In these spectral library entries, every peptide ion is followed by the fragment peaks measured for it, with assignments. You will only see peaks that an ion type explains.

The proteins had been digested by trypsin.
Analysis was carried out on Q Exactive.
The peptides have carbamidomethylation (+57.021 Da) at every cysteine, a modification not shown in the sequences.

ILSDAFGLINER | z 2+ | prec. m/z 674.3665
175.119 13 y(1)
199.180 74 a(2)
201.122 3 int. LS
203.067 4 int. SD
227.175 28 b(2)
274.103 15 int. SDA
298.139 3 int. LSD-H2O
316.150 11 int. LSD
387.187 11 int. LSDA
418.204 5 y(3)
531.287 19 y(4)
644.371 10 y(5)
701.390 55 y(6)
848.462 46 y(7)
919.494 38 y(8)
1034.519 21 y(9)
1121.554 100 y(10)
ID confidence: very high